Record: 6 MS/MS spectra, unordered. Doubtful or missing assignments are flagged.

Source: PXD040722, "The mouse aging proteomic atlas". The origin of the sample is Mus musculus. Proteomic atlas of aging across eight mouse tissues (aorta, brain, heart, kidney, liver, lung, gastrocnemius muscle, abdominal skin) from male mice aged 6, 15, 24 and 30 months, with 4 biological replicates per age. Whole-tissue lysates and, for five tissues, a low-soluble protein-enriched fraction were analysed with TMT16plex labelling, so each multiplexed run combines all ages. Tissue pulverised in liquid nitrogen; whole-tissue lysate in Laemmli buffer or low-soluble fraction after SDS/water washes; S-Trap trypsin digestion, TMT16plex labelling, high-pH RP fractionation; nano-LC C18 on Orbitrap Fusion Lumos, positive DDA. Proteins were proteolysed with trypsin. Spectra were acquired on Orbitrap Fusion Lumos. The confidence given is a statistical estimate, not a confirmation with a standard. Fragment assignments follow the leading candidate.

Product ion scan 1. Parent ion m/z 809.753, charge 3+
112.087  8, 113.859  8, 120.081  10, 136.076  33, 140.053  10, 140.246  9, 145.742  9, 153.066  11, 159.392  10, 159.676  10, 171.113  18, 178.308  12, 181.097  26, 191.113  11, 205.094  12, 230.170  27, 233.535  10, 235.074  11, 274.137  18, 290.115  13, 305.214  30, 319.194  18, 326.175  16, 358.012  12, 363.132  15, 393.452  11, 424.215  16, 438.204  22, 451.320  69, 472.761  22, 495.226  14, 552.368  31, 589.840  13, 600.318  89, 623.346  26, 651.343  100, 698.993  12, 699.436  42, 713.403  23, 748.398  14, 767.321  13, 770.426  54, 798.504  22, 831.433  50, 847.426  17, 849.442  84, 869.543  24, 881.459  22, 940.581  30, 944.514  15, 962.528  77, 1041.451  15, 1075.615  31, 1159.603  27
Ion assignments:
* 451.320 = y1 +K[+304.2071]
* 600.318 = y2 +C[+45.9877]
* 713.403 = y3 +L
* 770.426 = y4 +G
* 651.343 = b3 +[+304.2071]-GW[+31.9898]A
* 748.398 = b4 +P
* 849.442 = b5 +T
* 962.528 = b6 +L
* 1075.615 = b7 +I
* 881.459 = y5-NH3
* 831.433 = b5-H2O
* 944.514 = b6-H2O
* 623.346 = a3
* 171.113 = int IG
* 235.074 = int SM[+15.9949]
* 290.115 = int W[+31.9898]A
* 363.132 = int SM[+15.9949]Q
* 136.076 = imm. Y
* 305.214 = tag ion
Sequence: [+304.2071]-GW[+31.9898]APTLIGYSM[+15.9949]QGLC[+45.9877]K[+304.2071]
ID confidence: low

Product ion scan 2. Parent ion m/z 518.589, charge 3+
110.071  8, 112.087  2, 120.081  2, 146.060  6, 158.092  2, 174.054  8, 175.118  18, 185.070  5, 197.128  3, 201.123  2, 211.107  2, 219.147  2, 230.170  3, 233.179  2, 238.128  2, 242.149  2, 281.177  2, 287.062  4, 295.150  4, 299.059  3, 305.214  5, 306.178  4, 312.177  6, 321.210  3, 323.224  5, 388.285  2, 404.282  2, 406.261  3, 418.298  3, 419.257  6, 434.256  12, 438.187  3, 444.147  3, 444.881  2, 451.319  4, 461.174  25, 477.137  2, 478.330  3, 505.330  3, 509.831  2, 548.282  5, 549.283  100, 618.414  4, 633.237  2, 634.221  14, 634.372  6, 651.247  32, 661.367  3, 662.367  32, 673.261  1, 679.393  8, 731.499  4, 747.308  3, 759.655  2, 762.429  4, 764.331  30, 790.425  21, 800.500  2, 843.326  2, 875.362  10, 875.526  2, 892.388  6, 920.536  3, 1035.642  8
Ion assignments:
* 175.118 = y1 +R
* 312.177 = y2 +H
* 461.174 = y3 +C[+45.9877]
* 651.247 = y4 +W[+3.9949]
* 764.331 = y5 +L
* 892.388 = y6 +Q
* 434.256 = b1 +[+304.2071]-E
* 549.283 = b2 +D
* 662.367 = b3 +L
* 790.425 = b4 +Q
* 158.092 = y1-NH3
* 295.150 = y2-NH3
* 444.147 = y3-NH3
* 633.237 = y4-H2O
* 634.221 = y4-NH3
* 747.308 = y5-NH3
* 875.362 = y6-NH3
* 438.187 = y6-NH3++
* 406.261 = a1
* 634.372 = a3
* 762.429 = a4
* 242.149 = int LQ
* 287.062 = int C[+45.9877]H
* 477.137 = int W[+3.9949]C[+45.9877]H
* 110.071 = imm. H
* 112.087 = imm. R-NH3
* 305.214 = tag ion
Sequence: [+304.2071]-EDLQLW[+3.9949]C[+45.9877]HR
ID confidence: low

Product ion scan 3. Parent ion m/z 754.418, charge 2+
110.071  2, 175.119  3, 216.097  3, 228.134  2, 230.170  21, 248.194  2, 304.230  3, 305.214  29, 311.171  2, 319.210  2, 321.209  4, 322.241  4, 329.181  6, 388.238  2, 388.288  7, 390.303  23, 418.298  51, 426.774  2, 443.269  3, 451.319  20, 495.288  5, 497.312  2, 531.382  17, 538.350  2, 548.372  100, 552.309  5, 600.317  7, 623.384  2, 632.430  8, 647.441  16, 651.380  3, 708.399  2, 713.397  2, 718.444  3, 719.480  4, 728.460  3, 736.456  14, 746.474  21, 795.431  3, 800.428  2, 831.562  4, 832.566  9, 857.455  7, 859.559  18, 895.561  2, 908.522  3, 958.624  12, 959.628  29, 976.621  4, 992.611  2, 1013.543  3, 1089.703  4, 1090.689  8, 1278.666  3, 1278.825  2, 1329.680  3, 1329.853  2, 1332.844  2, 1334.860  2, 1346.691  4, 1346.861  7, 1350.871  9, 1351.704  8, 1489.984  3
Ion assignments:
* 451.319 = y1 +K[+304.2071]
* 600.317 = y2 +C[+45.9877]
* 713.397 = y3 +I
* 800.428 = y4 +S
* 857.455 = y5 +G
* 1013.543 = y7 +GV
* 495.288 = b1 +[+304.2071]-W[+3.9949]
* 552.309 = b2 +G
* 651.380 = b3 +V
* 708.399 = b4 +G
* 795.431 = b5 +S
* 908.522 = b6 +I
* 623.384 = a3
* 305.214 = tag ion
Sequence: [+304.2071]-W[+3.9949]GVGSIC[+45.9877]K[+304.2071]
ID confidence: low

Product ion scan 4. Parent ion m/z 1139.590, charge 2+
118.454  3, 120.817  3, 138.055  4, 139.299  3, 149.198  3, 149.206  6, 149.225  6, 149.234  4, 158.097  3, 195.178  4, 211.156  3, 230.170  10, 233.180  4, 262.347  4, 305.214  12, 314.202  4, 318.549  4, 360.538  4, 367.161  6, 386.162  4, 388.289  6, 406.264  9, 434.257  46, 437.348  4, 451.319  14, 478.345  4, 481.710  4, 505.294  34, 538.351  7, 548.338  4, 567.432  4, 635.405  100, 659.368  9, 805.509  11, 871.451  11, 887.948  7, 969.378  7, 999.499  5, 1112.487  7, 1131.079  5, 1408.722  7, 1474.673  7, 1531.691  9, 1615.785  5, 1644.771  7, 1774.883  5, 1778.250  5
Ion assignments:
* 451.319 = y1 +K(tmtpro)
* 538.351 = y2 +S
* 635.405 = y3 +P
* 805.509 = y5 +GI
* 434.257 = b1 +(tmtpro)-E
* 505.294 = b2 +A
* 659.368 = b4 +PG
* 871.451 = b6 +PN(deam)
* 999.499 = b8 +GA
* 406.264 = a1
* 1131.079 = p-NH3++
* 367.161 = int PGPN(deam)
* 305.214 = tag ion
Sequence: (tmtpro)-EAPGPN(deam)GATEEDGIPSK(tmtpro)
ID confidence: medium

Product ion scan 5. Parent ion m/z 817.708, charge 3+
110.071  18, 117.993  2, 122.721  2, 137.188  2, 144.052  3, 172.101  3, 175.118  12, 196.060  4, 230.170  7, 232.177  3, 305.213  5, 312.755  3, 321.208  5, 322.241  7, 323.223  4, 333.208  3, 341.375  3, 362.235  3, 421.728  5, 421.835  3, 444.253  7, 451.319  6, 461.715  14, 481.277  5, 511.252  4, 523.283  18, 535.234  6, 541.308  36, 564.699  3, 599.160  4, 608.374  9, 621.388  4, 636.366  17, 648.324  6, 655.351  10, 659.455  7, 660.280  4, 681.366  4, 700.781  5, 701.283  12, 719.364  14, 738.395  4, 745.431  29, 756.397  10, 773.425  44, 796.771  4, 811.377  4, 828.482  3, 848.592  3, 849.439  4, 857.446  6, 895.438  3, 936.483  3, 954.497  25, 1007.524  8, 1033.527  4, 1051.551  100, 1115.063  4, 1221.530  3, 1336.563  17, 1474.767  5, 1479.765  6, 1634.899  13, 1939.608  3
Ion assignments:
* 175.118 = y1 +R
* 444.253 = y4 +PTA
* 541.308 = y5 +P
* 655.351 = y6 +N
* 756.397 = y7 +T
* 857.446 = y8 +T
* 954.497 = y9 +P
* 1051.551 = y10 +P
* 523.283 = b1 +[+304.2071]-W[+31.9898]
* 636.366 = b2 +L
* 773.425 = b3 +H
* 461.715 = b4++ +C[+45.9877]
* 535.234 = b5++ +M[+15.9949]
* 700.781 = b8++ +TDD
* 738.395 = y7-H2O
* 936.483 = y9-H2O
* 1221.530 = b7-CH4SO
* 1336.563 = b8-CH4SO
* 608.374 = a2
* 745.431 = a3
* 511.252 = int PPTTN
* 110.071 = imm. H
* 305.213 = tag ion
Sequence: [+304.2071]-W[+31.9898]LHC[+45.9877]M[+15.9949]TDDPPTTNPPTAR
ID confidence: low

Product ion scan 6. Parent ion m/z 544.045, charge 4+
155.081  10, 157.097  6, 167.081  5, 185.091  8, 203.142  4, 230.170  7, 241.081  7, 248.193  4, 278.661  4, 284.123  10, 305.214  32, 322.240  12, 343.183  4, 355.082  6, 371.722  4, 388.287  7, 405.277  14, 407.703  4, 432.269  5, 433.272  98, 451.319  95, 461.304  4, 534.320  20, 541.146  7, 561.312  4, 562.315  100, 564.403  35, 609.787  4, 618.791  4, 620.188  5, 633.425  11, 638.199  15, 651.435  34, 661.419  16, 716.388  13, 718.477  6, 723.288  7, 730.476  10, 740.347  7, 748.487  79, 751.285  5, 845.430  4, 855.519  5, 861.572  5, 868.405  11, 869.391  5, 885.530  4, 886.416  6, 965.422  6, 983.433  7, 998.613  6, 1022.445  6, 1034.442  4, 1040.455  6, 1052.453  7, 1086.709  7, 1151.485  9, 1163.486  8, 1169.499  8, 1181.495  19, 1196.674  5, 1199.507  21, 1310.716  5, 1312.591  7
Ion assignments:
* 451.319 = y1 +K(tmtpro)
* 564.403 = y2 +L
* 651.435 = y3 +S
* 748.487 = y4 +P
* 861.572 = y5 +L
* 433.272 = b1 +(tmtpro)-Q
* 562.315 = b2 +E
* 716.388 = b4 +PG
* 869.391 = b5 +E(al)
* 983.433 = b6 +N
* 1199.507 = b8 +SE
* 1312.591 = b9 +I
* 633.425 = y3-H2O
* 730.476 = y4-H2O
* 965.422 = b6-H2O
* 1052.453 = b7-H2O
* 1181.495 = b8-H2O
* 405.277 = a1
* 534.320 = a2
* 155.081 = int PG
* 157.097 = int PS-CO
* 167.081 = int PS-H2O
* 185.091 = int PS
* 284.123 = int EPG
* 355.082 = int E(al)NS
* 638.199 = int PGE(al)NSE
* 305.214 = tag ion
Sequence: (tmtpro)-QEPGENSEILPSLK(tmtpro) with an aluminium ion in place of three protons (+23.958 Da); the site is not settled
ID confidence: fairly high